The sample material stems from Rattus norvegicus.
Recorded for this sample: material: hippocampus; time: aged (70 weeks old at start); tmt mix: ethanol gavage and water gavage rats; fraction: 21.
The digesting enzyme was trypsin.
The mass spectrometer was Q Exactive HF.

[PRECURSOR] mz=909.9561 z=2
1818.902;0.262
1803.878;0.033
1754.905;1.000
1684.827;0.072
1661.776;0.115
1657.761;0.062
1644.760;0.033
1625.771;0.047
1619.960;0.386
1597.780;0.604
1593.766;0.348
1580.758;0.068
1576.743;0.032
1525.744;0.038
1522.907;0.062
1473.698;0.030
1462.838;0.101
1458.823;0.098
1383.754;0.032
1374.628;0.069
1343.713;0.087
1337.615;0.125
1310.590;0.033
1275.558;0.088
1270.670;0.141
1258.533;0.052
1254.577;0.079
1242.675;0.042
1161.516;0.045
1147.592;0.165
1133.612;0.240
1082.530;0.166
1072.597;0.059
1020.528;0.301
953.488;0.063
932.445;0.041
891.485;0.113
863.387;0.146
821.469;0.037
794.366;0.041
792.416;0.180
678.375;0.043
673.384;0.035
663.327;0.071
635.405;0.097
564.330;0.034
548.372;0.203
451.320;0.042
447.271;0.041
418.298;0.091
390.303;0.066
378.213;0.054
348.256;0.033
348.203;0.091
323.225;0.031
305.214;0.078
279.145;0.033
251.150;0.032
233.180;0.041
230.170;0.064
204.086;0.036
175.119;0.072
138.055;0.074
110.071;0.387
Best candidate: [TMTpro]-LM[Oxidation]GDESAC[Carbamidomethyl]IAYIR
How sure: 70%
Runners-up: something else (30%)
Precursor neutral mass: 1817.898 Da
Assigned peaks: 175.119 is y1; 305.214 is cleaved tag; 390.303 is a1; 418.298 is b1; 673.384 is b4-CH4SO; 953.488 is y8; 1082.530 is y9; 1254.577 is y11; 1337.615 is y12-CH4SO; 1818.902 is p